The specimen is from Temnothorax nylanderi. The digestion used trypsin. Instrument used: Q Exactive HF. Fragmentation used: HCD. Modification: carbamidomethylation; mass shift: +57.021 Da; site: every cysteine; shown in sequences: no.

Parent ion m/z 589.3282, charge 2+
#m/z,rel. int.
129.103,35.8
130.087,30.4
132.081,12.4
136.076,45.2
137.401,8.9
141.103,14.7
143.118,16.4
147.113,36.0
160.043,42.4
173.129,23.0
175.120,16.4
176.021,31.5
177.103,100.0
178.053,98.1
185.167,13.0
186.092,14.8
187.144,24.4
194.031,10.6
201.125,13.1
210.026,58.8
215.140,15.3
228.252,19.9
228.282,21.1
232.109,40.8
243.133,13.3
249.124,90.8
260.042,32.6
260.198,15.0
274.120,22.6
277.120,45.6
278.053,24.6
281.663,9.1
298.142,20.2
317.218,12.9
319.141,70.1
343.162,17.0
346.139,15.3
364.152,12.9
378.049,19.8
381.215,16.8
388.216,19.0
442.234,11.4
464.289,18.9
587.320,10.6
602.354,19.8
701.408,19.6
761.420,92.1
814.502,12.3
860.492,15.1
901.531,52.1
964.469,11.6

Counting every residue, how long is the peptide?
Residues: 10.

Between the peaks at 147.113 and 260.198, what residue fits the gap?
Gap 113.085: leucine or isoleucine (L/I), residue mass 113.084.

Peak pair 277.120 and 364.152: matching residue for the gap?
The distance between the peaks is 87.032, which fits the residue mass of serine (S), 87.032.

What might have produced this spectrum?
- FESLVNDLIK: almost certain, 99%

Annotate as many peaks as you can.
147.113: y1
260.198: y2
602.354: y5
701.408: y6
814.502: y7
901.531: y8
277.120: b2
364.152: b3
129.103: y1-H2O
130.087: y1-NH3
346.139: b3-H2O
249.124: a2
343.162: internal-NDL
442.234: internal-LVND

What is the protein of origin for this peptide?
Heat shock 70 kDa protein cognate 5 (LOC112456865, A0A6J1PZT2, Temnothorax curvispinosus), residues 356 to 365; it is shared, with other genes numbering 1.

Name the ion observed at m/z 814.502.
What appears at m/z 814.502 is y7, namely the last 7 residues (LVNDLIK), charge 1+.